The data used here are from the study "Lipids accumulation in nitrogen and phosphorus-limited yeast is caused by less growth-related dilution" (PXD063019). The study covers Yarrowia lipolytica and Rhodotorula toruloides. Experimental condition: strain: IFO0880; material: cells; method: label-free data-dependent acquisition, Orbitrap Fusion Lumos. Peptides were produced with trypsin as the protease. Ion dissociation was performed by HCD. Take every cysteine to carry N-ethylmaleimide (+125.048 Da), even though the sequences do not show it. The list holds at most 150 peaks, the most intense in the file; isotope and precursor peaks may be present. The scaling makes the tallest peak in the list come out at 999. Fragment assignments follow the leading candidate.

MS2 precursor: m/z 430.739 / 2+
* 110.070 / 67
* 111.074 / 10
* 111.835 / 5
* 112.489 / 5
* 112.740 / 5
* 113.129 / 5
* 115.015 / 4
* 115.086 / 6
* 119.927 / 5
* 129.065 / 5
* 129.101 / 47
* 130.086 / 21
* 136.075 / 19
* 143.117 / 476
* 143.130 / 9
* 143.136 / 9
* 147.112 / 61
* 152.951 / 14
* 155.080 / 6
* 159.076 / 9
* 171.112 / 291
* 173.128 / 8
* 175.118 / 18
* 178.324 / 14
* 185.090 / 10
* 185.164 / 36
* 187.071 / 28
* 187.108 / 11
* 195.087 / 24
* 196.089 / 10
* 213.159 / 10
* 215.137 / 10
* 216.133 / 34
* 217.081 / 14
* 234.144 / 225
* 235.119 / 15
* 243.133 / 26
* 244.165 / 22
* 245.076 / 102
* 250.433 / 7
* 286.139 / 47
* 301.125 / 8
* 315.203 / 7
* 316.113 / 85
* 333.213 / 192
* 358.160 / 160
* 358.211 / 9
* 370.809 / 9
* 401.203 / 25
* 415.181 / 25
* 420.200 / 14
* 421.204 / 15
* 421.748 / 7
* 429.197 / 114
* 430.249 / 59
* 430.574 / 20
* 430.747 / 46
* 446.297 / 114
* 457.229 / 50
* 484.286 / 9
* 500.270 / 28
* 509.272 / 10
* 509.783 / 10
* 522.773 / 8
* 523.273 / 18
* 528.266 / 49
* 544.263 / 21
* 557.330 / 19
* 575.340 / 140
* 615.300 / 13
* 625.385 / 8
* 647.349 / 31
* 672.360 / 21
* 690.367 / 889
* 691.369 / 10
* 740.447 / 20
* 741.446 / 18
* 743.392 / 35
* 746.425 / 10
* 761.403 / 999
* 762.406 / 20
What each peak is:
y1-H2O: 129.101
y1-NH3: 130.086
a2: 143.117
y1: 147.112
int. AD-CO: 159.076
b2: 171.112
int. IV-CO: 185.164
int. AD: 187.071
int. VS: 187.108
int. IV: 213.159
y4-NH3++: 215.137
y2-H2O: 216.133
int. DE-CO: 217.081
y2: 234.144
int. EI: 243.133
int. DE: 245.076
b3: 286.139
y3-H2O: 315.203
int. ADE: 316.113
y3: 333.213
int. DEI: 358.160
b4: 415.181
int. ADEI: 429.197
y4: 446.297
int. DEIV: 457.229
a5: 500.270
b5: 528.266
y5-H2O: 557.330
y5: 575.340
y6-H2O: 672.360
y6: 690.367
y6 isotope: 691.369
y7-H2O: 743.392
y7: 761.403
y7 isotope: 762.406
Best candidate: VADEIVSK
Chance of being right: 0.99
Molecular formula: C37H65N9O14 | Intensity explained: 86% | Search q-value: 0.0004 | Protein match: Short-chain dehydrogenase/reductase SDR family protein (FGENESH: predicted gene_1.637, A0A0K3CCB9) | Location: 86-93 | Species: Rhodotorula toruloides | Observed mass: 859.463 Da | Order taken from the database: none